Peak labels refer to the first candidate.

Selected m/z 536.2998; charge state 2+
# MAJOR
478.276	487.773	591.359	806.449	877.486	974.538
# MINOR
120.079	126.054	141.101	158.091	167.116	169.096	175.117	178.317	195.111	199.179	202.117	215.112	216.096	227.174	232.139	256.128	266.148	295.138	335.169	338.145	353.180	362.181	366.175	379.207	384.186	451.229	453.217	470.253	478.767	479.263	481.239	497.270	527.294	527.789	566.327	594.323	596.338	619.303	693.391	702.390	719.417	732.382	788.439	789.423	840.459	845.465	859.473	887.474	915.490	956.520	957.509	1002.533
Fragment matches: 175.117 -> y1 +R, 232.139 -> y2 +G, 379.207 -> y3 +F, 478.276 -> y4 +V, 591.359 -> y5 +L, 719.417 -> y6 +Q, 806.449 -> y7 +S, 877.486 -> y8 +A, 974.538 -> y9 +P, 487.773 -> y9^2+, 195.111 -> b2 +PP, 266.148 -> b3 +A, 353.180 -> b4 +S, 481.239 -> b5 +Q, 594.323 -> b6 +L, 693.391 -> b7 +V, 840.459 -> b8 +F, 158.091 -> y1-NH3, 215.112 -> y2-NH3, 362.181 -> y3-NH3, 702.390 -> y6-NH3, 788.439 -> y7-H2O, 789.423 -> y7-NH3, 859.473 -> y8-H2O, 956.520 -> y9-H2O, 957.509 -> y9-NH3, 478.767 -> y9-H2O^2+, 479.263 -> y9-NH3^2+, 335.169 -> b4-H2O, 167.116 -> a2, 566.327 -> a6, 527.294 -> precursor-H2O^2+, 527.789 -> precursor-NH3^2+, 141.101 -> int. PA-CO, 169.096 -> int. PA, 216.096 -> int. SQ, 256.128 -> int. PAS, 384.186 -> int. PASQ, 497.270 -> int. PASQL, 596.338 -> int. PASQLV, 120.079 -> Imm-F
Interpretation: PPASQLVFGR
Estimated confidence: 99%
Mods: none | Chemical formula: C49H78N14O13 | Intensity explained: 93% | Measured neutral mass: 1070.585 Da | Termini: one end was not made by the enzyme

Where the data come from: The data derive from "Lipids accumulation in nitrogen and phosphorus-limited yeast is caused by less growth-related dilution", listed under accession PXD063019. Species in the dataset: Yarrowia lipolytica and Rhodotorula toruloides. Sample conditions: strain: IFO0880; material: cells; method: label-free data-dependent acquisition, Orbitrap Fusion Lumos. The protease here was trypsin. Peptides were fragmented with HCD.